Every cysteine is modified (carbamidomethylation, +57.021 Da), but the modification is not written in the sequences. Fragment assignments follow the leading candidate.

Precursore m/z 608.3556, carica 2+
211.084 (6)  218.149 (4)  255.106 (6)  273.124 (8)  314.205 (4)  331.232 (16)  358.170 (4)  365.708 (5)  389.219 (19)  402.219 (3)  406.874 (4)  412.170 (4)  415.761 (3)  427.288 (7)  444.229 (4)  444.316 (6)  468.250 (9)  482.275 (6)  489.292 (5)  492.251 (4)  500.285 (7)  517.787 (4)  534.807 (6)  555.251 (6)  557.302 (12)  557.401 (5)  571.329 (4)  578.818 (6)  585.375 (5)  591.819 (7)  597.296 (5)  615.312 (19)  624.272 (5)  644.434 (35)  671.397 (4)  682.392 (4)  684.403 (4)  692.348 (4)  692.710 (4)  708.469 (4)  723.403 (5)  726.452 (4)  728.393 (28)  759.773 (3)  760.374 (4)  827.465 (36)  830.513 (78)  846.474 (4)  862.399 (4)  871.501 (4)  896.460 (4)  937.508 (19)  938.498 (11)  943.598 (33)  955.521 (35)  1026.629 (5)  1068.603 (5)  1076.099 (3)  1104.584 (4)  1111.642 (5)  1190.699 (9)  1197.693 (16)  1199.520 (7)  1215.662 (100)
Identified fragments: 218.149 [y(2)] | 331.232 [y(3)] | 444.316 [y(4)] | 557.401 [y(5)] | 644.434 [y(6)] | 830.513 [y(7)] | 415.761 [y(7)^2] | 943.598 [y(8)] | 314.205 [y(3)-17] | 427.288 [y(4)-17] | 1026.629 [y(9)-18] | 255.106 [b(3)-18] | 555.251 [b(5)-17] | 500.285 [internal LWSL]
Candidate sequences:
* NGTLWSLIIAK (secure, 99%)
Modified residues: none | Calculated monoisotopic mass: 1214.7023 Da | Error: -4.7 ppm | Share of listed intensity explained: 30% | Protein match: E3 ubiquitin-protein ligase listerin (Ltn1, Q6A009) | Protein positions: 1083-1093

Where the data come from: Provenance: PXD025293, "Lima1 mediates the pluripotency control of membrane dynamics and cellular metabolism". The biological source of the sample is Mus musculus. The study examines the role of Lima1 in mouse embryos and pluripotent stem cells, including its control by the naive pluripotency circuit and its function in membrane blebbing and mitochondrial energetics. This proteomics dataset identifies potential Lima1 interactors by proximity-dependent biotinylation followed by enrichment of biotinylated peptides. Sample conditions: treatment: proximity-dependent biotinylation of Lima1 interactors; extract: anti-biotin antibody enrichment of biotinylated peptides. Proteolysis: trypsin. The instrument was timsTOF Pro. Fragment peaks have been charge-reduced to 1+ wherever their charge could be determined.